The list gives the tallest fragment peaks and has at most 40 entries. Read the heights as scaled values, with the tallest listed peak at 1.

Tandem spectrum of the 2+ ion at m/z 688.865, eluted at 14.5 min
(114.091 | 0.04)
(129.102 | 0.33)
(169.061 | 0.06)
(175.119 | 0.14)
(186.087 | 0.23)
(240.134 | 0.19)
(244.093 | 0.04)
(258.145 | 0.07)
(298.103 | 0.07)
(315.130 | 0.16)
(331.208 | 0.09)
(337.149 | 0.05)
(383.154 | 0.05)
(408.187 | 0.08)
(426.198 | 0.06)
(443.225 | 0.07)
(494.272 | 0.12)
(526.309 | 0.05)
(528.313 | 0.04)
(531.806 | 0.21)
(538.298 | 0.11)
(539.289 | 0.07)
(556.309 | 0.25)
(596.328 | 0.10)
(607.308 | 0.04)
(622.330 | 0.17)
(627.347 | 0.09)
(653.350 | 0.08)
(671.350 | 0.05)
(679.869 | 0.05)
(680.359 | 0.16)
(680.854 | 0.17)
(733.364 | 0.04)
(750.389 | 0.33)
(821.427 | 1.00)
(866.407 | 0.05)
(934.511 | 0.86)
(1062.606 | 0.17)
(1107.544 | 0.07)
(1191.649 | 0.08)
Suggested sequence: ANEKLAQQYGVR
ID confidence: 99%
Other candidates: nothing close
Chemical formula: C59H97N19O19; Theoretical neutral mass: 1375.7208 Da; Intensity explained: 83%; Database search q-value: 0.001; Protein: Thioredoxin domain (Amuc_0147, B2ULU7); Species: Akkermansia muciniphila; Neutral mass: 1375.715 Da
Fragment assignments:
(114.091 | 0.04) unknown
(129.102 | 0.33) unknown
(169.061 | 0.06) b2-NH3
(175.119 | 0.14) y1
(186.087 | 0.23) b2
(240.134 | 0.19) EK-H2O internal
(244.093 | 0.04) NE internal
(258.145 | 0.07) EK internal
(298.103 | 0.07) b3-NH3
(315.130 | 0.16) b3
(331.208 | 0.09) y3
(337.149 | 0.05) unknown
(383.154 | 0.05) unknown
(408.187 | 0.08) unknown
(426.198 | 0.06) b4-NH3
(443.225 | 0.07) b4
(494.272 | 0.12) y4
(526.309 | 0.05) unknown
(528.313 | 0.04) a5
(531.806 | 0.21) y9 2+
(538.298 | 0.11) b5-H2O
(539.289 | 0.07) unknown
(556.309 | 0.25) b5
(596.328 | 0.10) y10 2+
(607.308 | 0.04) unknown
(622.330 | 0.17) y5
(627.347 | 0.09) b6
(653.350 | 0.08) y11 2+
(671.350 | 0.05) unknown
(679.869 | 0.05) precursor-H2O 2+
(680.359 | 0.16) precursor-NH3 2+
(680.854 | 0.17) unknown
(733.364 | 0.04) y6-NH3
(750.389 | 0.33) y6
(821.427 | 1.00) y7
(866.407 | 0.05) unknown
(934.511 | 0.86) y8
(1062.606 | 0.17) y9
(1107.544 | 0.07) unknown
(1191.649 | 0.08) y10

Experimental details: The sample is from Akkermansia muciniphila ATCC BAA-835. Sample conditions: strain: MucT (ATCC BAA-835); material: cells; medium: basal medium; treatment: vehicle control; time: 21 h. enzyme=trypsin. Mass spectrometer Orbitrap Exploris 480, fragmentation HCD.